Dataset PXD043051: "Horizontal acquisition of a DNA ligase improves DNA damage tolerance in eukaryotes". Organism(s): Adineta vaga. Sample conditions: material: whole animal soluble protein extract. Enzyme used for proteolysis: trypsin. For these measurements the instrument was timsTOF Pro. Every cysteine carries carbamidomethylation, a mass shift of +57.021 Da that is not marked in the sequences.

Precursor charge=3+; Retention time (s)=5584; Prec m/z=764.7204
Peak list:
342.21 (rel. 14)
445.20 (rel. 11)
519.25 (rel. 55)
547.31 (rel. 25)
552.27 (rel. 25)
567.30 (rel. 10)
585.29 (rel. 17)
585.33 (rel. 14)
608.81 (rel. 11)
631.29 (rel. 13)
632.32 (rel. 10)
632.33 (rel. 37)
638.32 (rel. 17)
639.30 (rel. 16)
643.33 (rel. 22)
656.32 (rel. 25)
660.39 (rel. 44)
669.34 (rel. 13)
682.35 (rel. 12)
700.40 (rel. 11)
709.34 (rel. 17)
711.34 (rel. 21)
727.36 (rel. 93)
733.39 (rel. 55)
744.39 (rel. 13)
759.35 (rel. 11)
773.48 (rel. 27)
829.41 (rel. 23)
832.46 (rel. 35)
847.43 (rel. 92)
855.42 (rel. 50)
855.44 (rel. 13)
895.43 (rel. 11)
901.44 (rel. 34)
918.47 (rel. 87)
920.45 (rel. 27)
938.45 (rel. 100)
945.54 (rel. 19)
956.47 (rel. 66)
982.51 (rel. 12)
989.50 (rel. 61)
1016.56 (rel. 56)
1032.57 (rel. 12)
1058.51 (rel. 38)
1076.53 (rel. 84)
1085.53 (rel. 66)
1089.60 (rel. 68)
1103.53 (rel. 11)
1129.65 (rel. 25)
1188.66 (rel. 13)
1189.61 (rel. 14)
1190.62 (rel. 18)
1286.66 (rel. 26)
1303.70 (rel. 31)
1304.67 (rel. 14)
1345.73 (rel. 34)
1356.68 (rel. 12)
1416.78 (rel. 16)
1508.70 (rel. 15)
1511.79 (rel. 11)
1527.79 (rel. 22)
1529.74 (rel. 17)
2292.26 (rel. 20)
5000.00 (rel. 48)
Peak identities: 519.25 (y4), 632.33 (y5), 733.39 (y6), 847.43 (y7), 918.47 (y8), 989.50 (y9), 1076.53 (y10), 1189.61 (y11), 585.29 (b5), 656.32 (b6), 727.36 (b7), 855.42 (b8), 956.47 (b9), 1103.53 (b10), 829.41 (y7-18), 901.44 (y8-17), 1058.51 (y10-18), 638.32 (b6-18), 639.30 (b6-17), 709.34 (b7-18), 938.45 (b9-18), 1085.53 (b10-18), 1356.68 (b13-18), 1190.62 (y11+i)
Sequence: QVLEDAAQTFLSAANTITNER
Confidence: almost certain
Competing matches: nothing close
Mods: none | Formula: C97H158N28O36 | Monoisotopic mass: 2291.1394 Da | Mass error: +0.0 ppm | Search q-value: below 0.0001 | Neutral mass: 2291.139 Da | Order taken from the database: Q1-D5, T18-R21
Probably mixed in: ILDVGSIVNLMVEK/2 at m/z 765.44, with 585.33 (b6), 832.46 (y7), 1089.60 (y10), 1188.66 (y11), 1303.70 (y12), 1416.78 (y13)